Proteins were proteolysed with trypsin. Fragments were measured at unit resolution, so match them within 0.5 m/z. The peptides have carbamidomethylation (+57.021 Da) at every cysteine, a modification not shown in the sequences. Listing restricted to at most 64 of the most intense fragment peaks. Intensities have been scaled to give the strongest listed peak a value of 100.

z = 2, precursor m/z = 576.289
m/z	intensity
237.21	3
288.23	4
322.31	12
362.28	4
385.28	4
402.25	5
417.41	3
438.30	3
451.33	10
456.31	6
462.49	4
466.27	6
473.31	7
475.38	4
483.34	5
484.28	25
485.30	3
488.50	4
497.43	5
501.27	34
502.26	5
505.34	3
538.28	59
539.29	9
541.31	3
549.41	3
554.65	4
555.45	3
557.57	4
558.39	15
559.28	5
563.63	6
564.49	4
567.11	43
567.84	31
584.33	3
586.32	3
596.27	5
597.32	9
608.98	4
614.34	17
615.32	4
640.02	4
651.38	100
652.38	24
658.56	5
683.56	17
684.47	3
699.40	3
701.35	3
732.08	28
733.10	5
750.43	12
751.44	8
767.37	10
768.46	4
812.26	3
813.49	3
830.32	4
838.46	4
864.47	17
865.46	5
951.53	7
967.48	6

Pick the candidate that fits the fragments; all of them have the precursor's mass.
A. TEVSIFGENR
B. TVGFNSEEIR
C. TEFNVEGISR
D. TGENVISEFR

D, sequence TGENVISEFR.

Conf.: secure, 99%
Ions assigned: y5 (651.38), y4 (538.28), precursor-18(2+) (567.11), b5 (501.27), b5-17 (484.28), y5 13C (652.38), y7 (864.47), b6 (614.34), y6 (750.43), y2 (322.31), y3 (451.33), b6-17 (597.32), y4 13C (539.29), a5 (473.31), b5 13C (502.26), b6-18 (596.27), y7 13C (865.46), b4 (402.25), b5-18 (483.34), b3 (288.23), b6 13C (615.32), b8 (830.32), b5-17 13C (485.30), b8-17 (813.49), b7 (701.35), a6 (586.32)